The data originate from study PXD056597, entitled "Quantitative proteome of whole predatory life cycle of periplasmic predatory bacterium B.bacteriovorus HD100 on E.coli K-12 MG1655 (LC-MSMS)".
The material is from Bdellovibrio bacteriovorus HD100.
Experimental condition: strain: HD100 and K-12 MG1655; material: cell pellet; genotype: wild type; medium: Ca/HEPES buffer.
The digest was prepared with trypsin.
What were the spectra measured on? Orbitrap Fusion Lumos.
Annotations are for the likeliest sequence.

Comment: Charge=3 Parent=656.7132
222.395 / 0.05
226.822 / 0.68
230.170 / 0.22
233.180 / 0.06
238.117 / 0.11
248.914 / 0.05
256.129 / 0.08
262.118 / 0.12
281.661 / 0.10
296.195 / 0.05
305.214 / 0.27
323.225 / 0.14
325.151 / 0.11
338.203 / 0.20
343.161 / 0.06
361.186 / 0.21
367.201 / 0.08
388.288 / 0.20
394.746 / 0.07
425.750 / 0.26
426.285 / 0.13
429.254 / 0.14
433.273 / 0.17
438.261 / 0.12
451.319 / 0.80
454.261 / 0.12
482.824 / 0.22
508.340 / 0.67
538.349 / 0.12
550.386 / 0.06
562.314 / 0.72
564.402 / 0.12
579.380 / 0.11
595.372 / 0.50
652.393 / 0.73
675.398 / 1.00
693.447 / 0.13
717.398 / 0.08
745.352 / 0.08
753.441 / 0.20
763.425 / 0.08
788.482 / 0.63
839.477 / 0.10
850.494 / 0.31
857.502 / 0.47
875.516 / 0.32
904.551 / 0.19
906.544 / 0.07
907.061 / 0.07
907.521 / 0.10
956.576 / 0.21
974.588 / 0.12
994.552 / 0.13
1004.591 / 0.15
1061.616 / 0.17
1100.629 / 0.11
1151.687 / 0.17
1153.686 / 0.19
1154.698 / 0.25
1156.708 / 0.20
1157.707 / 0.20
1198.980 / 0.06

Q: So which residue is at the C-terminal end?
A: K (lysine).

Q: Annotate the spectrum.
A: y1 +K[+304.2071] = 451.319 | y2 +G = 508.340 | y3 +S = 595.372 | y4 +G = 652.393 | y5 +T = 753.441 | y6 +P = 850.494 | y6++ = 425.750 | y7 +G = 907.521 | y7++ = 454.261 | y8 +S = 994.552 | b1 +[+304.2071]-Q = 433.273 | b2 +E = 562.314 | b3 +L = 675.398 | b4 +I = 788.482 | b5 +S = 875.516 | b6 +V = 974.588 | b7 +S = 1061.616 | b5-H2O = 857.502 | b6-H2O = 956.576 | b8-H2O = 1100.629 | internal GPT-H2O = 238.117 | internal GPT = 256.129 | internal SGPT = 343.161 | intact tag = 305.214

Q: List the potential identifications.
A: [+304.2071]-QELISVSGPTGSGK[+304.2071]
Confidence: high

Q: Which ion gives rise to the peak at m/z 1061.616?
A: m/z 1061.616 is labelled b7, which refers to the first 7 residues (QELISVS), charge 1+.

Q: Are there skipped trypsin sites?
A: The peptide contains none.

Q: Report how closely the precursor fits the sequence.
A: The mass error is -0.3 ppm, as the calculated m/z is 656.7134.